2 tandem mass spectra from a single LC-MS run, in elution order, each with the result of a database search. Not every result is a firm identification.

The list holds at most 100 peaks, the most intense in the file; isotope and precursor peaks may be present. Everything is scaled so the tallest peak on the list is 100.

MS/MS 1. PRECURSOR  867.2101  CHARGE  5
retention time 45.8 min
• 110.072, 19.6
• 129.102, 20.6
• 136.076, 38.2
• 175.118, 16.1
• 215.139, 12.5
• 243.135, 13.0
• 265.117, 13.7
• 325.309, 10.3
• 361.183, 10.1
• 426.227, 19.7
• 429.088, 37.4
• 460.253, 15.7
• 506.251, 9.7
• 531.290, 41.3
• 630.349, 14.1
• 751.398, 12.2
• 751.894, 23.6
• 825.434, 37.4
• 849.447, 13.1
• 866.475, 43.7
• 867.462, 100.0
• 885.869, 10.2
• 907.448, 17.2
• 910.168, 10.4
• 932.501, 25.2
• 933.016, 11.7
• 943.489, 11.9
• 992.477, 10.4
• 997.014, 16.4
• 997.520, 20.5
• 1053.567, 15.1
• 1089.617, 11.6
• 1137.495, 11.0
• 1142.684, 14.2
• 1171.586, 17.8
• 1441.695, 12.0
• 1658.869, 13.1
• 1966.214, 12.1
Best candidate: LESEQVTGVLDLILSEMADAYAAGYVHADM(+15.99)SEYNVAVGER
Reliability: low
Alternatives: LESEQVTGVLDLILSEM(+15.99)ADAYAAGYVHADMSEYNVAVGER - very low
The site of the modification is ambiguous.
Explained peaks, assuming the first: 175.12 y1+; 361.18 y3+; 460.25 y4+; 531.29 y5+; 630.35 y6+; 907.45 y8+; 243.14 b2+; 943.49 b9+; 1171.59 b11+; 215.14 a2+; 110.07 imm H; 136.08 imm Y

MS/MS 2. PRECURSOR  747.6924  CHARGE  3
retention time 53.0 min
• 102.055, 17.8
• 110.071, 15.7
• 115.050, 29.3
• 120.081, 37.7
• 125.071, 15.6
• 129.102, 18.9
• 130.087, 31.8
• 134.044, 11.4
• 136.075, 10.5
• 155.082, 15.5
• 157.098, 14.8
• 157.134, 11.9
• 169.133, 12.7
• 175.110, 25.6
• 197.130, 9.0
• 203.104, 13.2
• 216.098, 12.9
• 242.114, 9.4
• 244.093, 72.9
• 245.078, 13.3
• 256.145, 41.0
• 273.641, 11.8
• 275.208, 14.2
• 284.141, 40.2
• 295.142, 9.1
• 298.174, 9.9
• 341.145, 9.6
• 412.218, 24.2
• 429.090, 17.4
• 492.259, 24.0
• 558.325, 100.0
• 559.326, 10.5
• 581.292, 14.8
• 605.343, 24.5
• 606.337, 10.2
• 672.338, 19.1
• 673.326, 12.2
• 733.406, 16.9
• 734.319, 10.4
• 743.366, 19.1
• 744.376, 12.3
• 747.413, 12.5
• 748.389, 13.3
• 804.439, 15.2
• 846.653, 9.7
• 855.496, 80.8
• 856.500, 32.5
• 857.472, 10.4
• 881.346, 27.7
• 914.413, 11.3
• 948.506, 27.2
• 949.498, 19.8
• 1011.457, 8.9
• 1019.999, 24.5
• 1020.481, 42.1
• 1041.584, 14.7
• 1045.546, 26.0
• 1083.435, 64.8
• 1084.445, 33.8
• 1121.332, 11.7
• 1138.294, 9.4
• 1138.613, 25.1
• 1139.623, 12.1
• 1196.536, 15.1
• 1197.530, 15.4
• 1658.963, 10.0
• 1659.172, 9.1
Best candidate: TTFESMRDDLPGSAQIVMSR
Reliability: fairly high
Alternatives: none found
Modified residues: none; Stretches of unproven order: F3-D9, G12-S13, V17-R20
Explained peaks: 492.26 y4+; 605.34 y5+; 733.41 y6+; 804.44 y7+; 948.51 y9+; 1045.55 y10+; 1020.00 y18++; 203.10 b2+; 1083.44 b9+; 1196.54 b10+; 1011.46 y18-NH3++; 175.11 a2+; 216.10 int. GSA; 242.11 int. PGS; 102.06 imm E; 120.08 imm F; 1084.45 b9+ isotope; 1197.53 b10+ isotope

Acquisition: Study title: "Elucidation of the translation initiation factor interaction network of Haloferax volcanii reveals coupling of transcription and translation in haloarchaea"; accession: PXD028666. The sample analysed here came from Haloferax volcanii. Nickel-chelating Sepharose affinity eluates dialyzed, trypsin digested, C18 desalted; nanoLC on 50 cm C18 column, Orbitrap Velos Pro, data-dependent CID or HCD MS/MS; Proteome Discoverer SEQUEST search. Recorded for this sample: material: cytoplasmic extract, nickel affinity eluate; extract: His6-tag co-affinity isolation, tryptic digest. Proteolysis: trypsin. Run on LTQ Orbitrap Velos, fragmented with HCD.